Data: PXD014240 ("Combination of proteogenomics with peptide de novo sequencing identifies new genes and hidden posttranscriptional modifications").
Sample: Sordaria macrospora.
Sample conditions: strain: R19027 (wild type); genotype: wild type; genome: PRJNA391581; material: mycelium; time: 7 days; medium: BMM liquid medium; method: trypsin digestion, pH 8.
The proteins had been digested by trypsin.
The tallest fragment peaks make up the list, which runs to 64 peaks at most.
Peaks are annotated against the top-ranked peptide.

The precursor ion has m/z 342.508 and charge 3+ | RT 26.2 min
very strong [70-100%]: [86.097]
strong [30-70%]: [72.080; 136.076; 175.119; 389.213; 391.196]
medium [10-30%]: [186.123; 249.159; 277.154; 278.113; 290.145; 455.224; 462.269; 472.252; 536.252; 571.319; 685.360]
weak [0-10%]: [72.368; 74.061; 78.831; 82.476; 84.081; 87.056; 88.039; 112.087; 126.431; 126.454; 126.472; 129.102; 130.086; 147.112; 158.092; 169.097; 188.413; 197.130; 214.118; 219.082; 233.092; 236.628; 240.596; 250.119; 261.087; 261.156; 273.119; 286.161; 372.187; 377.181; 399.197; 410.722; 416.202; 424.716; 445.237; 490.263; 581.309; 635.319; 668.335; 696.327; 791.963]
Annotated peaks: y(1) at 175.119, y(2) at 290.145, y(3) at 389.213, y(4) at 536.252, y(5) at 635.319, b(2) at 277.154, b(3) at 391.196, b(4) at 490.263, y(1)-17 at 158.092, y(2)-17 at 273.119, y(3)-17 at 372.187, y(5)-64 at 571.319, y(6)-64 at 685.360, b(4)-18 at 472.252, a(2) at 249.159, a(4) at 462.269, int(NV-28) at 186.123, int(NV) at 214.118, int(YN-28) at 250.119, int(YN) at 278.113, int(YNV) at 377.181, immonium V at 72.080, immonium L/I at 86.097, immonium N at 87.056, immonium D at 88.039, immonium R-17 at 112.087, immonium Y at 136.076
Best match: LYNVM[+15.9949]VDR 0.99
Modified residues: oxidation on M5; Calculated mass: 1024.5012 Da; Intensity explained: 85%; Bonds covered: 6 of 7; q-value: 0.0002; Protein match: TATA-binding protein interacting (TIP20) domain-containing protein (SMACR_07972, A0A8S8ZMD9); Protein positions: 677-684; Observed mass: 1024.502 Da; Order not shown by the fragments: L1-Y2